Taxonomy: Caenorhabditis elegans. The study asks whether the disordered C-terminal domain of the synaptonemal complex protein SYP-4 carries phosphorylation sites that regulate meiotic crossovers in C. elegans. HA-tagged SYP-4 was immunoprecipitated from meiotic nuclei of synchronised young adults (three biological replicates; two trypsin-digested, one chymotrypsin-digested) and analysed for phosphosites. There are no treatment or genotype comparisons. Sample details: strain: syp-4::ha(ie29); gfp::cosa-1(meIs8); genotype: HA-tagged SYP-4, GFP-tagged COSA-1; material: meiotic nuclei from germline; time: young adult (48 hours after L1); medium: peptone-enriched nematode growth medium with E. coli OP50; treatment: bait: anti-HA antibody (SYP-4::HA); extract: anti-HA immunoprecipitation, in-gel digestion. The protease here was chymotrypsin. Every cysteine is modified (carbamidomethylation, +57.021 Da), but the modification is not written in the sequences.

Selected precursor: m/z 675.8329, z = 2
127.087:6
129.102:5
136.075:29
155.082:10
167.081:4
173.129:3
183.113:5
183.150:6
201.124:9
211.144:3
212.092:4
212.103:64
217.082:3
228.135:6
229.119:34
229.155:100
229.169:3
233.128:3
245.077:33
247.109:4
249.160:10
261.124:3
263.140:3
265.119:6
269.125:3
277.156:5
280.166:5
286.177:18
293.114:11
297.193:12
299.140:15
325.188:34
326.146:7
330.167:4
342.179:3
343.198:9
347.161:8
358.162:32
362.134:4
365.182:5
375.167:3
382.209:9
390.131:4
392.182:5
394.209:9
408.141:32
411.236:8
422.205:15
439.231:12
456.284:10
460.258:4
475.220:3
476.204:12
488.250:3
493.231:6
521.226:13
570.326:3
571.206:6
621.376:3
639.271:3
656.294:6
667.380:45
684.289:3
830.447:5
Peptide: IDEYYPNIGGPL 0.99
Precursor mass error: +0.7 ppm
Bond coverage: 9 of 11
Protein match: Mitochondrial carrier (mtch-1, H2KYJ5)
Residues: 113-124
Taxon: Caenorhabditis elegans
Neutral mass: 1349.651 Da
Residues the ladder does not order: I1-D2, P11-L12
Peak annotations:
127.087:6 = int GP-CO
129.102:5 = ?
136.075:29 = imm. Y
155.082:10 = int GP
167.081:4 = ?
173.129:3 = ?
183.113:5 = ?
183.150:6 = ?
201.124:9 = a2
211.144:3 = y2-H2O
212.092:4 = ?
212.103:64 = int PN
217.082:3 = int DE-CO
228.135:6 = int NI
229.119:34 = b2
229.155:100 = y2
229.169:3 = ?
233.128:3 = int YP-CO
245.077:33 = int DE
247.109:4 = ?
249.160:10 = ?
261.124:3 = int YP
263.140:3 = ?
265.119:6 = int EY-CO
269.125:3 = ?
277.156:5 = ?
280.166:5 = ?
286.177:18 = y3
293.114:11 = int EY
297.193:12 = ?
299.140:15 = ?
325.188:34 = y4-H2O
326.146:7 = ?
330.167:4 = a3
342.179:3 = int NIGG
343.198:9 = y4
347.161:8 = ?
358.162:32 = b3
362.134:4 = ?
365.182:5 = ?
375.167:3 = int YPN
382.209:9 = int PNIG
390.131:4 = int DEY-H2O
392.182:5 = ?
394.209:9 = ?
408.141:32 = int DEY
411.236:8 = ?
422.205:15 = ?
439.231:12 = int PNIGG
456.284:10 = y5
460.258:4 = ?
475.220:3 = ?
476.204:12 = ?
488.250:3 = int YPNI
493.231:6 = a4
521.226:13 = b4
570.326:3 = y6
571.206:6 = int DEYY
621.376:3 = ?
639.271:3 = ?
656.294:6 = a5
667.380:45 = y7
684.289:3 = b5
830.447:5 = y8